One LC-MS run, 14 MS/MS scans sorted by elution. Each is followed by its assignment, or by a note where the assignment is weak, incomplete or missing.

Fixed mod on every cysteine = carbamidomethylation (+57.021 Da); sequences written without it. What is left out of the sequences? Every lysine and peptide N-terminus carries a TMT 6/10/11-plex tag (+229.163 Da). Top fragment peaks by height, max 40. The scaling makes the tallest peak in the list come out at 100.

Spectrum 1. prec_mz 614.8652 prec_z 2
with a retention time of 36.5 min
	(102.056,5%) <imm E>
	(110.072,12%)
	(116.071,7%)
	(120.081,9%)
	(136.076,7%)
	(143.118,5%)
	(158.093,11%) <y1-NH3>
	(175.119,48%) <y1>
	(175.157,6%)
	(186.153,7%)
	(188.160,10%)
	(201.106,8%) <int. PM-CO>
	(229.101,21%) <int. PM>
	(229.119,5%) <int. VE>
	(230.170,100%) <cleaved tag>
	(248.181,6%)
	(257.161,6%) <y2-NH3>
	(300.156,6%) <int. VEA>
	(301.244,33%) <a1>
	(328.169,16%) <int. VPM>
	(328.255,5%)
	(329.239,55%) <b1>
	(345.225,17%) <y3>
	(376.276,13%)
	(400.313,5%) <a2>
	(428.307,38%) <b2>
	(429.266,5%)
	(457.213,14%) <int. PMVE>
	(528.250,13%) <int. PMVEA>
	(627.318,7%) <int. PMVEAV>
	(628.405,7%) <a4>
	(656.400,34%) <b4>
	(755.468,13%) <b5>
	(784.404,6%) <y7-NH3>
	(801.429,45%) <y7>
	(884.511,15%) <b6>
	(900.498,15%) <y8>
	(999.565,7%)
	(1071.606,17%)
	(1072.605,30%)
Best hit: VVPMVEAVR
Assignment confidence: 99%
Order taken from the database: P3-M4, A7-V8

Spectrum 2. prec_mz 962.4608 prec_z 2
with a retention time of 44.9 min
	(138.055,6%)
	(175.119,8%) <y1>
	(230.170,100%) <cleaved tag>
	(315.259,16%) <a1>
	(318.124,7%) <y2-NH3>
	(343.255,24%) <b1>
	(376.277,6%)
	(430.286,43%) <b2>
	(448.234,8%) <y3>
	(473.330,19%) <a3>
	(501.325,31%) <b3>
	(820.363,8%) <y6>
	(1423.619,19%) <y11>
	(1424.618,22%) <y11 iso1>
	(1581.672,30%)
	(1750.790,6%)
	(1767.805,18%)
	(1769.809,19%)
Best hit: ISAPFTEEENELCR
Assignment confidence: 90%
Order taken from the database: P4-E8, E9-E11, L12-C13

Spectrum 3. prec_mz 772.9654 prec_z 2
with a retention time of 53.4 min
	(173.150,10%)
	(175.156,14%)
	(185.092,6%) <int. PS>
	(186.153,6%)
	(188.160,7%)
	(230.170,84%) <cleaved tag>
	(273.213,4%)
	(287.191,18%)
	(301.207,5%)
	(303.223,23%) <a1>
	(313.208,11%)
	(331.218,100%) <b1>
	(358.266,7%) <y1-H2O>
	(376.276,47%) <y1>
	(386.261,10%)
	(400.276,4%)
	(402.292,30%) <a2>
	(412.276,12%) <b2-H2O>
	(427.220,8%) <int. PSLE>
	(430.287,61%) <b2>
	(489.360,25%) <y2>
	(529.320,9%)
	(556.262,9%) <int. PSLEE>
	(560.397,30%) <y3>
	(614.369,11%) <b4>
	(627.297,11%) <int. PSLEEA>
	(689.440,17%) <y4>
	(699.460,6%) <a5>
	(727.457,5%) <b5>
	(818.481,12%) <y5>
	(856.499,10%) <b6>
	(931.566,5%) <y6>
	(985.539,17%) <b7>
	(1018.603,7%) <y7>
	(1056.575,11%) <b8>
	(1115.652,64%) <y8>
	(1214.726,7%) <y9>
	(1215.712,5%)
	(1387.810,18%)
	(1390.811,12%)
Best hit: TVPSLEEALK
Assignment confidence: 99%
Order taken from the database: none

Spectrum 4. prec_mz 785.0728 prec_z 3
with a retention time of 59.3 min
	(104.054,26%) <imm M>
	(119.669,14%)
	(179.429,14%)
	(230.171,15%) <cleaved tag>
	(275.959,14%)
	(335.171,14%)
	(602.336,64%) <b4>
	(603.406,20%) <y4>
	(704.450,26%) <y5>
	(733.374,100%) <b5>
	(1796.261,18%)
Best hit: EGSVMMQIDVNTDTGGLK
Assignment confidence: 60%

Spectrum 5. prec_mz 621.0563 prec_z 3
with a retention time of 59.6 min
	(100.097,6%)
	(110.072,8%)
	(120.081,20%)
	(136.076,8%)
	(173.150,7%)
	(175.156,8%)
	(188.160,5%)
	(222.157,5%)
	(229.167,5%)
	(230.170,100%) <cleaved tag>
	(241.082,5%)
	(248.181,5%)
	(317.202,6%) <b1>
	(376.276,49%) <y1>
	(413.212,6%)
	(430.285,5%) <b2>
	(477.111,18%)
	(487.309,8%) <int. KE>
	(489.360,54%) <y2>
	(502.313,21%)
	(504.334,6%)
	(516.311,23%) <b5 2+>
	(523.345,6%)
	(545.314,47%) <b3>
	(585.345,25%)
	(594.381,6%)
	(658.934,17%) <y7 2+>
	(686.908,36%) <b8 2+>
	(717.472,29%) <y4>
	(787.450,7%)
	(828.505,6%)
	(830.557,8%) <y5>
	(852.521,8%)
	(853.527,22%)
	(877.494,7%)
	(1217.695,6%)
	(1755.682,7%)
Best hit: SLDKEILDLK
Assignment confidence: 99%
Order taken from the database: K4-E5, L7-D8

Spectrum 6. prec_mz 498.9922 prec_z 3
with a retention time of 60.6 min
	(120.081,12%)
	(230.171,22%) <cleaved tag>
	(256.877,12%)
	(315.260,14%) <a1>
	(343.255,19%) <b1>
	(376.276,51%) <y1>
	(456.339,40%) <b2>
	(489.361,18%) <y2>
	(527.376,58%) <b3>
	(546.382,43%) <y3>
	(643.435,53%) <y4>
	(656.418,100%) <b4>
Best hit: LLAEPVPGIK
Assignment confidence: 99%
Order taken from the database: P5-V6

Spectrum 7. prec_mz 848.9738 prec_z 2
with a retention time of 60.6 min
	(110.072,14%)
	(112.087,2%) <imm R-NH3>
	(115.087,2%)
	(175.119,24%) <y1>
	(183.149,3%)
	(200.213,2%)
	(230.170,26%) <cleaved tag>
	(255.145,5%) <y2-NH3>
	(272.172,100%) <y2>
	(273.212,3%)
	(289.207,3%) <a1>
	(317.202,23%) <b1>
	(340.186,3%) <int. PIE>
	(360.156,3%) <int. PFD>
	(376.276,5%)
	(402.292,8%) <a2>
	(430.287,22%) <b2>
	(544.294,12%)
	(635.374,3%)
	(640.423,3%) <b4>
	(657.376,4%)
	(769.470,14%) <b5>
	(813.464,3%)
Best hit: SLPIEPTVPFDPR
Assignment confidence: 99%
Order taken from the database: P3-I4, P6-D11

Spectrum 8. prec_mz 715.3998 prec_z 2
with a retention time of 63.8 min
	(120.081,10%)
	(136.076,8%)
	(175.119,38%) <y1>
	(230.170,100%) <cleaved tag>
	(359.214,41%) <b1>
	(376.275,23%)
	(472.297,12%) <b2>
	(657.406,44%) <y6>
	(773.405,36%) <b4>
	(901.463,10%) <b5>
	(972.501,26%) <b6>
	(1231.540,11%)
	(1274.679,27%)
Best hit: ELWDQALAVR
Assignment confidence: 99%
Order taken from the database: W3-D4, L7-V9

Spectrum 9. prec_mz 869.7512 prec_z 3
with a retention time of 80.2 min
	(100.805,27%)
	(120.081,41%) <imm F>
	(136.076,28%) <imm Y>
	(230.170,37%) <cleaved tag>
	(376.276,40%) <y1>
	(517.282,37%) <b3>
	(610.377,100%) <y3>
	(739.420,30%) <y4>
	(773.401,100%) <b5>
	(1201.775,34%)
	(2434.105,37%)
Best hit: TADQQYQDAFNDELESFK
Assignment confidence: 90%
Order taken from the database: T1-D3, Y6-L14, S16-F17

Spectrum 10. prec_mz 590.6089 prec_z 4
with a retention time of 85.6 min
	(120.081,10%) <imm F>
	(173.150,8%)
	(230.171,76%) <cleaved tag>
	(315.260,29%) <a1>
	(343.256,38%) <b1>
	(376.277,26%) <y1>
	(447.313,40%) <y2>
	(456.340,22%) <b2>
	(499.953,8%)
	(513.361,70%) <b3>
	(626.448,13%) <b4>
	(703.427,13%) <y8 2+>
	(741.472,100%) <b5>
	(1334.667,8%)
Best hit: IIGIDVNPDKFEIAK
Assignment confidence: 99%
Order taken from the database: V6-N7, P8-I13

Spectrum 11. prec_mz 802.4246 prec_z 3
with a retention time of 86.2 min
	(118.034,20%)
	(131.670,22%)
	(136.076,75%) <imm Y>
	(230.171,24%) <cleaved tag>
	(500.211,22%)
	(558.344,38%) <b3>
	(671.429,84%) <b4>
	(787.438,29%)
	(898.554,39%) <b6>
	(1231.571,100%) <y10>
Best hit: TNLIINYLPQNMSQEELR
Assignment confidence: 60%

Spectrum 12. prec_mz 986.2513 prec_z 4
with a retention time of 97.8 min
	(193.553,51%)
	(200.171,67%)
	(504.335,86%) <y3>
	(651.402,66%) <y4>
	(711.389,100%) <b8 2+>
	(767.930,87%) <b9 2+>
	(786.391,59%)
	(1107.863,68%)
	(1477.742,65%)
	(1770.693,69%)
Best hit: KSDLFQEDLYPNTVGPEPSVEADDWFAGK
Assignment confidence: 60%

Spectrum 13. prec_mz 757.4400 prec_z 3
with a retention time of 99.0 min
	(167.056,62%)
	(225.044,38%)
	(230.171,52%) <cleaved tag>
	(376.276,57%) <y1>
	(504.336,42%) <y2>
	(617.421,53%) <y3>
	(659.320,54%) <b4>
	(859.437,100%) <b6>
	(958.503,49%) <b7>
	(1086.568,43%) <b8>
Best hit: ENDAVTVQVLNQLIQK
Assignment confidence: 90%
Order taken from the database: E1-A4, V5-T6, V9-L13

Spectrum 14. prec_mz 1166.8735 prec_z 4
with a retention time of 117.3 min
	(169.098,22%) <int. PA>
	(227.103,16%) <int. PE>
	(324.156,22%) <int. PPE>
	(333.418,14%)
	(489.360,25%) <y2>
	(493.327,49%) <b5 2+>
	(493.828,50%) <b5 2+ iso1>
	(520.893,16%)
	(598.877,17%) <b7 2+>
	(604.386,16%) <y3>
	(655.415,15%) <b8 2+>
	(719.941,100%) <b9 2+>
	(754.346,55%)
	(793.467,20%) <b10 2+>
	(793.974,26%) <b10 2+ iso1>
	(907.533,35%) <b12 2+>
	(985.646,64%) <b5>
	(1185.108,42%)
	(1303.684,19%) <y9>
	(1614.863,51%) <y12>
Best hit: KLIGDPNLEFVEMPALAPPEIAMDPTLAAQYEHDLK
Assignment confidence: 90%
Order taken from the database: K1-D5, P6-N7, V11-E12, M13-D24, P25-L27, A28-H33, L35-K36

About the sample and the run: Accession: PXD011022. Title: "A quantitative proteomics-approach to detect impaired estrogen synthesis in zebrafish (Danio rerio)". The sample comes from Danio rerio. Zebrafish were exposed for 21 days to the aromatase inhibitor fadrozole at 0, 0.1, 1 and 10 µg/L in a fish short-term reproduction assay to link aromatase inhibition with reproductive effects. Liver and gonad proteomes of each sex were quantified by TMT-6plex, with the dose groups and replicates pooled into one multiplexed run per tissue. Recorded for this sample: material: testis; time: 21 days exposure. Enzymatic digestion was performed using trypsin. Spectra from Q Exactive.